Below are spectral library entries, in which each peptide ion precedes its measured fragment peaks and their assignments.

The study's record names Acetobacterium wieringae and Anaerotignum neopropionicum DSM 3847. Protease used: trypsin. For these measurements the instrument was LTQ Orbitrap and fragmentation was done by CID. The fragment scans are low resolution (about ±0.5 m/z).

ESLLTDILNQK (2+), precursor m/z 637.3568
219.0 5
275.3 21 y2
289.9 10
310.2 5
330.0 8
372.3 20 y3-NH3
375.9 6
388.7 10
389.4 85 y3
395.4 10
397.0 19
403.3 11
404.4 5
415.4 11 a4
425.2 21 b4-H2O
426.3 6 b4-H2O M+1
476.9 6
502.3 36 y4
508.5 16
516.5 5 a5
524.2 13
526.2 21 b5-H2O
527.3 8 b5-H2O M+1
529.4 9 y9++
540.4 5
555.0 5
556.4 5
570.9 6
578.0 18
579.2 5
580.2 5
587.4 8
590.8 7
601.7 11
606.5 5
608.8 6
615.5 20 y5
619.2 100
620.3 19
622.8 12
625.2 6
628.2 62 precursor-H2O++
641.3 8 b6-H2O
701.7 7
730.5 45 y6
754.1 42
754.7 6
768.1 6
772.1 15
794.4 5
824.3 7
831.6 89 y7
849.8 6
856.5 6
867.3 51
869.5 34
870.4 55
871.3 17
885.3 60
944.5 21 y8
999.0 6
1054.3 7
1091.5 13
1126.6 7 y10-H2O
Estimated confidence: 0.99

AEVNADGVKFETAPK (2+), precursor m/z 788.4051
244.2 16 y2
317.3 12
369.1 10
400.2 11
401.4 48
402.4 13
416.4 20 y4
498.3 10
513.4 41
514.5 9
577.3 15
582.1 10 b6-H2O or y11++
583.4 9
600.1 11 b6
639.0 33 y12++
639.9 9
660.4 15
679.0 11
688.3 93 y13++
689.0 24
692.5 23 y6
733.5 10
739.3 9 b8-NH3
743.6 14
752.4 13
753.4 12
756.3 15 b8
757.2 8 b8 M+1
766.4 9
769.7 40
770.6 41
771.6 10
774.4 10
778.7 45
779.7 46 precursor-H2O++
820.5 37 y7
861.3 22
919.5 14 y8
962.4 8
976.5 100 y9
977.6 13 y9 M+1
1033.5 8
1043.1 9
1044.3 13
1061.4 42
1062.6 14
1076.5 33
1077.4 16
1091.5 52 y10
1092.7 8 y10 M+1
1147.5 29
1148.4 9
1160.5 13 b11
1161.8 10
1162.7 21 y11
1257.4 21
1258.5 13
1259.5 11
1276.5 18 y12
1314.4 9
1328.6 14
1329.6 10
1332.6 39 b13
1399.6 9
Estimated confidence: 0.99

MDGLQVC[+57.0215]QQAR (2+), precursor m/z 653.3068
246.2 7 y2
247.0 4 b2
286.1 4 b3-H2O
299.0 3
304.2 16 b3
370.7 3
371.3 9
374.3 12 y3
389.2 16 a4
398.0 5
399.2 6 b4-H2O
414.2 3
415.1 3
417.0 10 b4
436.4 5
445.4 5
452.6 3
484.2 2 y4-H2O
485.3 2 y4-NH3
502.3 25 y4
513.2 8
514.2 3
521.6 3
527.2 6 b5-H2O
528.2 5
530.3 11 y9++
537.4 18
538.5 4
544.7 4
545.4 11 b5
551.3 3
568.4 3
569.6 3
581.3 5
587.9 4 y10++
592.2 3
599.1 5
609.2 4
613.7 4
616.1 2
626.4 16 b6-H2O
627.3 11
635.6 13
644.3 47
645.2 19
662.4 24 y5
755.6 13
761.5 100 y6
762.4 5 y6 M+1
804.2 5 b7
871.7 5
872.4 8 y7-NH3
879.5 3
889.5 96 y7
890.5 6 y7 M+1
918.6 3
932.3 7 b8
1002.5 4 y8
1043.3 2
1059.5 8 y9
1060.4 9 b9
1113.6 4 b10-H2O
1131.3 10 b10
1174.7 3 y10
Estimated confidence: 0.99

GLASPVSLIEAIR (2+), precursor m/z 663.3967
240.2 4
266.2 5
288.3 8 y2
301.1 5 a4
329.3 12 b4
359.3 8 y3
383.3 3
456.4 3
488.4 15 y4
494.4 6
499.5 17 y9++
504.2 3
507.3 3 b6-H2O
525.5 5 b6
529.2 4
542.2 5
543.0 22 y10++
550.2 7
557.4 3
565.8 5
569.3 7
578.4 5
580.1 7
597.4 9
601.5 28 y5
603.1 4
610.2 4
617.8 3
619.1 8
621.4 3
627.3 4
631.1 6
640.9 3
645.4 22
646.2 7
653.5 4
654.4 49 precursor-H2O++
678.3 4
689.4 4
695.0 4
707.4 9 b8-H2O
714.7 4
725.6 6 b8
781.1 3
801.5 23 y7
810.5 3
822.2 5
838.5 9 b9
848.2 3
851.6 4
872.4 3
899.4 5
900.5 4
944.6 3
997.6 100 y9
998.7 4 y9 M+1
1029.7 3
1038.3 9 b11
1062.2 4
1084.5 16 y10
1142.1 3
1151.5 6
1155.7 8 y11
1193.6 5
Estimated confidence: 0.99

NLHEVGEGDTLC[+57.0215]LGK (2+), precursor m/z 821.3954
267.1 3
347.1 6 b3-H2O
348.2 8 b3-NH3
365.3 6 b3
477.1 10 y4 or b4-NH3
494.2 15 b4
536.6 4
537.4 6
558.1 8
576.3 4 b5-NH3
593.3 19 b5
608.2 6
625.2 4
639.6 4
643.4 4
650.3 5 b6
665.3 5
691.4 15 y6
698.8 6
701.0 9
703.8 3
707.9 76 y13++
718.3 8
724.4 3
728.9 4
748.4 6
764.5 7 y14++
767.2 4
769.4 6
776.8 4
779.5 14 b7
788.3 10 y7-H2O
795.4 6
803.3 11
804.0 29
811.9 13
812.8 100 precursor-H2O++
813.6 5
847.2 6
863.5 9 y8
882.6 5
951.4 6 b9
960.5 4
992.5 12 y9
1017.3 27
1031.5 3 y10-H2O
1048.7 5
1049.6 52 y10
1050.6 3 y10 M+1
1088.6 13
1148.4 41 y11
1149.5 3 y11 M+1
1165.4 7
1201.5 5
1259.6 5 y12-H2O
1276.7 4
1277.6 26 y12
1406.6 5
1407.8 15
1414.8 4 y13
1424.7 9
1438.1 6
1438.7 6 b13
1495.4 4
Estimated confidence: 0.99